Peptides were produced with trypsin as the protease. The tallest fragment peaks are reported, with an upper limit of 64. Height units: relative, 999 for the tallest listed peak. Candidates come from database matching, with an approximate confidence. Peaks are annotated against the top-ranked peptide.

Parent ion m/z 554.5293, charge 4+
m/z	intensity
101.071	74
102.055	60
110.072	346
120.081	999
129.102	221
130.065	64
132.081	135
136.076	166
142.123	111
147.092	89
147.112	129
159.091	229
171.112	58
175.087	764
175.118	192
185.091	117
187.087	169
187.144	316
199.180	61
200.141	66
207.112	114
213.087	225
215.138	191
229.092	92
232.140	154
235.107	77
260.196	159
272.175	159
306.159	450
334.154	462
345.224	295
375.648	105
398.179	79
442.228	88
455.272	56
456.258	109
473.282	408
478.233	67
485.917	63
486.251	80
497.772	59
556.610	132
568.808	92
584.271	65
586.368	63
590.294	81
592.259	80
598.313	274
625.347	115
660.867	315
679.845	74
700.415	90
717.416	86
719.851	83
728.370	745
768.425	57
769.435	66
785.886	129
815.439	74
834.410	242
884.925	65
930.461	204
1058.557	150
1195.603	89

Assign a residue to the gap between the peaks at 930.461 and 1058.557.
Between the peaks lies a gap of 128.096, matching lysine (K), for which the residue mass is 128.095.

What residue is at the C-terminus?
The residue is arginine (R).

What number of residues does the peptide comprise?
Residues: 18.

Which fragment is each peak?
y1 175.118, y2 232.140, y3 345.224, y4 473.282, y5 586.368, y6 700.415, y7 815.439, y8 930.461, y9 1058.557, y10 1195.603, y10++ 598.313, y11++ 679.845, y12++ 728.370, y12+++ 485.917, y13++ 785.886, y14++ 834.410, y14+++ 556.610, y15++ 884.925, y15+++ 590.294, b2 334.154, y4-H2O 455.272, y4-NH3 456.258, y12-NH3++ 719.851, a2 306.159, internal-IG 171.112, internal-PD-CO 185.091, internal-IT-CO 187.144, internal-PD 213.087, internal-IT 215.138, internal-PYH 398.179, imm(Q) 101.071, imm(H) 110.072, imm(F) 120.081, imm(Y) 136.076, imm(W) 159.091, y12+++ iso1 486.251

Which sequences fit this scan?
1. FWITPDPYHKDDNIQIGR	high